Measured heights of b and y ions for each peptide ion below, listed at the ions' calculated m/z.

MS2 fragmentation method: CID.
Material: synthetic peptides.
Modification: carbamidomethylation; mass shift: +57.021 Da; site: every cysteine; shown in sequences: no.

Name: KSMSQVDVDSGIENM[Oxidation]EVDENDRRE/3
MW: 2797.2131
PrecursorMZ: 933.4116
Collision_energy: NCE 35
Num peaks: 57
281.64 7 b5++
288.15 6 y4++
304.16 17 y2+
331.17 16 b6++
345.17 53 y5++
347.17 18 b3+
409.69 188 y6++
434.21 20 b4+
438.22 11 b8++
460.26 194 y3+
467.20 23 y7++
516.74 57 y8++
539.25 12 b10++
562.27 31 b5+
567.76 3 b11++
575.29 10 y4+
581.26 33 y9++
624.30 8 b12++
654.78 19 y10++
661.33 114 b6+
689.33 29 y5+
711.80 137 y11++
776.32 291 y12++
776.36 291 b7+
818.38 165 y6+
819.36 72 b15++
832.86 35 y13++
861.37 39 y14++
875.43 115 b8+
904.89 999 y15++
962.40 203 y16++
990.46 330 b9+
1011.94 704 y17++
1032.47 21 y8+
1055.45 27 b19++
1069.45 589 y18++
1077.49 24 b10+
1112.47 7 b20++
1118.98 457 y19++
1134.51 45 b11+
1161.51 33 y9+
1169.99 94 b21++
1183.01 78 y20++
1226.53 329 y21++
1247.59 84 b12+
1292.05 302 y22++
1308.55 34 y10+
1335.57 849 y23++
1376.64 59 b13+
1422.59 6 y11+
1490.68 17 b14+
1637.71 7 b15+
1766.76 5 b16+
1808.77 3 y15+
1865.83 10 b17+
1923.80 1 y16+
1980.85 55 b18+

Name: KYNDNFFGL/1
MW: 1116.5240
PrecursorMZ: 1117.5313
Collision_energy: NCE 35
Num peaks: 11
406.21 55 b3+
483.26 17 y4+
521.24 612 b4+
597.30 16 y5+
635.28 139 b5+
712.33 8 y6+
782.35 470 b6+
826.37 74 y7+
929.42 999 b7+
986.44 552 b8+
989.44 92 y8+

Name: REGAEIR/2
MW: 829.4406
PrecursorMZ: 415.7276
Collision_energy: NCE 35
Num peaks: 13
175.12 119 y1+
207.61 2 b4++
272.13 16 b5++
273.16 6 y5++
286.15 26 b2+
288.20 999 y2+
337.68 100 y6++
343.17 23 b3+
488.28 9 y4+
543.25 877 b5+
545.30 64 y5+
656.34 125 b6+
674.35 72 y6+

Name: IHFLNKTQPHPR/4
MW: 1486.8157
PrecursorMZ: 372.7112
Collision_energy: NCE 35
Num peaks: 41
126.08 1 b2++
136.59 8 y2++
137.08 3 y3+++
169.43 2 y4+++
175.12 19 y1+
199.61 16 b3++
205.12 10 y3++
212.12 11 y5+++
245.80 5 y6+++
251.15 161 b2+
253.65 47 y4++
256.15 5 b4++
272.17 185 y2+
285.50 26 b7+++
288.50 15 y7+++
313.18 12 b5++
317.67 3 y5++
326.51 24 y8+++
360.54 22 b9+++
364.21 252 y9+++
368.20 1 y6++
377.22 2 b6++
398.22 47 b3+
406.22 82 b10+++
409.23 22 y3+
413.23 646 y10+++
427.75 12 b7++
458.92 999 y11+++
489.27 98 y8++
491.78 4 b8++
506.28 142 y4+
511.30 17 b4+
540.30 5 b9++
545.81 58 y9++
608.83 5 b10++
619.34 41 y10++
625.35 13 b5+
634.34 11 y5+
657.36 1 b11++
735.39 10 y6+
753.44 4 b6+

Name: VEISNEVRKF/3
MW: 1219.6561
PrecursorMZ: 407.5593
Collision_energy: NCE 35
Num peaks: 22
166.09 12 y1+
229.12 144 b2+
275.18 17 y4++
294.18 1 y2+
339.70 1 y5++
342.20 6 b3+
396.72 10 y6++
429.23 1 b4+
440.24 100 y7++
450.28 3 y3+
464.25 1 b8++
496.78 999 y8++
528.30 4 b9++
543.28 2 b5+
549.35 4 y4+
561.30 152 y9++
672.32 2 b6+
678.39 1 y5+
771.39 1 b7+
792.44 1 y6+
879.47 1 y7+
927.49 1 b8+

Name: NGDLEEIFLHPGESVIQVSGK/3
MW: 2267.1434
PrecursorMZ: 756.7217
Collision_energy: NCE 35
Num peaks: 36
287.10 365 b3+
291.17 51 y3+
316.19 2 y6++
390.23 38 y4+
400.18 281 b4+
409.24 3 y8++
502.27 9 y10++
518.29 79 y5+
529.23 247 b5+
550.80 636 y11++
584.79 149 b10++
619.33 999 y12++
631.38 206 y6+
633.31 14 b11++
658.27 207 b6+
661.82 67 b12++
675.87 724 y13++
726.34 99 b13++
730.45 61 y7+
749.41 996 y14++
769.86 65 b14++
771.35 277 b7+
817.48 122 y8+
875.94 26 b16++
918.42 156 b8+
946.52 32 y9+
1003.54 124 y10+
1031.50 215 b9+
1033.02 137 b19++
1061.53 10 b20++
1100.59 761 y11+
1168.56 249 b10+
1237.65 54 y12+
1350.74 11 y13+
1451.68 4 b13+
1497.81 7 y14+

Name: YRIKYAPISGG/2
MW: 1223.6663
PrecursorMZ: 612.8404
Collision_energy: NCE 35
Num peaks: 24
220.09 65 y3+
320.17 106 b2+
333.18 18 y4+
396.72 7 y8++
398.23 26 b6++
430.23 538 y5+
433.26 64 b3+
446.76 107 b7++
453.26 11 y9++
501.27 225 y6+
503.30 806 b8++
531.31 16 y10++
546.81 345 b9++
561.35 392 b4+
575.32 187 b10++
664.33 40 y7+
724.41 228 b5+
792.43 39 y8+
795.45 999 b6+
892.50 34 b7+
905.51 65 y9+
1005.59 198 b8+
1092.62 5 b9+
1149.64 1 b10+

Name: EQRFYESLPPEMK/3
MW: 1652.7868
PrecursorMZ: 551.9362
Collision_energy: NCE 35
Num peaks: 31
207.61 1 b3++
258.11 7 b2+
278.15 19 y2+
281.14 1 b4++
301.15 141 y5++
357.70 21 y6++
362.67 17 b5++
401.21 22 y7++
407.20 11 y3+
414.21 7 b3+
427.20 38 b6++
465.73 13 y8++
470.71 65 b7++
504.25 78 y4+
527.25 544 b8++
561.28 8 b4+
575.78 7 b9++
601.30 999 y5+
620.80 1 y10++
624.31 7 b10++
688.83 14 b11++
698.85 16 y11++
714.39 45 y6+
724.34 36 b5+
754.35 22 b12++
801.42 69 y7+
853.38 17 b6+
930.46 10 y8+
940.42 19 b7+
1053.50 34 b8+
1093.52 1 y9+

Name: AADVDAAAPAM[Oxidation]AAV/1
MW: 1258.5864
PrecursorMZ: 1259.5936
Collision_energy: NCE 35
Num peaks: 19
357.18 1 b4+
407.20 7 y4+
472.20 6 b5+
478.23 3 y5+
543.24 9 b6+
575.29 999 y6+
614.28 27 b7+
646.32 297 y7+
685.32 110 b8+
717.36 69 y8+
782.37 18 b9+
788.40 58 y9+
853.41 50 b10+
903.42 47 y10+
1000.44 197 b11+
1002.49 19 y11+
1071.48 318 b12+
1117.52 22 y12+
1142.51 482 b13+

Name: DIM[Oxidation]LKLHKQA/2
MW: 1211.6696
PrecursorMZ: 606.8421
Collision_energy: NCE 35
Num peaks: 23
218.11 90 y2+
229.12 34 b2+
309.17 3 b5++
346.21 179 y3+
376.15 202 b3+
419.27 14 y7++
434.24 10 b7++
483.27 149 y4+
489.24 98 b4+
492.79 333 y8++
498.29 298 b8++
549.33 528 y9++
562.32 999 b9++
596.35 131 y5+
617.33 32 b5+
724.45 152 y6+
730.42 135 b6+
837.53 161 y7+
867.48 239 b7+
984.57 57 y8+
995.57 345 b8+
1097.65 1 y9+
1123.63 1 b9+

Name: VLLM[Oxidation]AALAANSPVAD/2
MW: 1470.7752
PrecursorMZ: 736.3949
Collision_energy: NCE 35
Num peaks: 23
213.16 4 b2+
304.15 16 y3+
326.24 24 b3+
401.20 357 y4+
473.28 49 b4+
488.24 336 y5+
544.32 64 b5+
602.28 507 y6+
615.35 362 b6+
673.32 999 y7+
728.44 482 b7+
744.35 314 y8+
799.47 995 b8+
857.44 279 y9+
870.51 601 b9+
928.47 76 y10+
984.55 384 b10+
999.51 55 y11+
1071.59 383 b11+
1146.55 48 y12+
1168.64 16 b12+
1259.63 5 y13+
1267.71 180 b13+